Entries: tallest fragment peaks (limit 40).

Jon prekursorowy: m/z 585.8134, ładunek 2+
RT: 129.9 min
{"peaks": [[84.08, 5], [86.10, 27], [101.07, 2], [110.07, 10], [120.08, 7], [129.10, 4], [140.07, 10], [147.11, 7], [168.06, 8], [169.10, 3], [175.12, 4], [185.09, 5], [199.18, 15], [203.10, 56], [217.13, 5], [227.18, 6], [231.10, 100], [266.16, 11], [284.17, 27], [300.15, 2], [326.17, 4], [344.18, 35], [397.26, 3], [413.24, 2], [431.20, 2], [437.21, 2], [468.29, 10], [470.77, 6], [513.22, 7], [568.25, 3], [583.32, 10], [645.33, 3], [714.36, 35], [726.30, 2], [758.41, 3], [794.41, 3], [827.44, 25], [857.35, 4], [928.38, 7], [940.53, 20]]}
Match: TELIMDAIHK
Posterior probability: 99%
Modified residues: none | Calculated monoisotopic mass: 1169.6114 Da | Precursor mass error: +0.7 ppm | Share of listed intensity explained: 85% | Bond coverage: 8 of 9 | Source protein: Proline-serine-threonine phosphatase-interacting protein 2 (PSTPIP2, Q9H939) | Position in protein: 119-128 | Neutral mass: 1169.612 Da | Order not fixed by the main ion series: T1-E2
Peak identities:
- 147.11: y1
- 284.17: y2
- 397.26: y3
- 468.29: y4
- 583.32: y5
- 714.36: y6
- 827.44: y7
- 940.53: y8
- 470.77: y8(2+)
- 231.10: b2
- 344.18: b3
- 129.10: y1-H2O
- 266.16: y2-H2O
- 326.17: b3-H2O
- 203.10: a2
- 199.18: internal-LI-CO
- 227.18: internal-LI
- 300.15: internal-DAI
- 431.20: internal-IMDA
- 437.21: internal-DAIH
- 84.08: immonium K-NH3
- 86.10: immonium L/I
- 110.07: immonium H

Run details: The sample material stems from Homo sapiens. Experimental condition: material: peripheral blood mononuclear cell nuclear extract; treatment: none (nuclear proteome); extract: nuclear extract, FASP digest; method: label-free, SAX fractionation; fraction: SAX pH 11. Protein digestion was performed with trypsin. Fragmentation used: HCD.